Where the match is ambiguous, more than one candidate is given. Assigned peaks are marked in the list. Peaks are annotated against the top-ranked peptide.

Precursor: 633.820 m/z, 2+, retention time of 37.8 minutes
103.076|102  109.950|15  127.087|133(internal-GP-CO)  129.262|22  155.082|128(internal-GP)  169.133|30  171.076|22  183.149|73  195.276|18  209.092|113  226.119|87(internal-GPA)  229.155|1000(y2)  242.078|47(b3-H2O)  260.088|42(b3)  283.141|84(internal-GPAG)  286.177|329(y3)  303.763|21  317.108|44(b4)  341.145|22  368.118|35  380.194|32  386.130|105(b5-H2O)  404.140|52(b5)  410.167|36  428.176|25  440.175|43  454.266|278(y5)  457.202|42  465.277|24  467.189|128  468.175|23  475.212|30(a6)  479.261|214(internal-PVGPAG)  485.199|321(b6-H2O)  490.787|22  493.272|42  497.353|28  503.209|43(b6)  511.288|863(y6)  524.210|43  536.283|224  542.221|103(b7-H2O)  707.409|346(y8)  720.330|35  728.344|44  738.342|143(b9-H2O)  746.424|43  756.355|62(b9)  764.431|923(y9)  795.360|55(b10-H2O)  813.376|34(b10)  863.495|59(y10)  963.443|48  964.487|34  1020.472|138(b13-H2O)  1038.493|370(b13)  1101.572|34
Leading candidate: GSDGSVGPVGPAGPI [very strong]
Mods: none; Elemental formula: C54H87N15O20; Calculated mass: 1265.6252 Da; Explained intensity: 81%; Cleavages seen: 9 of 14; Protein: Collagen alpha-2(I) chain (COL1A2, P02465); Protein positions: 233-247; Organism: Bos taurus; Precursor neutral mass: 1265.625 Da; Cleavage: one end was not made by the enzyme; Residues whose order the peaks leave open: G1-D3, P8-V9, P11-A12, P14-I15

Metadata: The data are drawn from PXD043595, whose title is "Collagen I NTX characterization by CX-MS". Biological source: Bos taurus. The study characterizes crosslinks in the N-terminal telopeptide of bovine tendon collagen I by crosslinking mass spectrometry. Two chemical cleavage methods (hydroxylamine and cyanogen bromide), each followed by trypsin, were tested to release crosslinked peptides, and the digests were fractionated. Sample details: material: tendon collagen I; extract: cyanogen bromide then trypsin digest. Protein cleavage by trypsin. Acquisition was done on Q Exactive HF.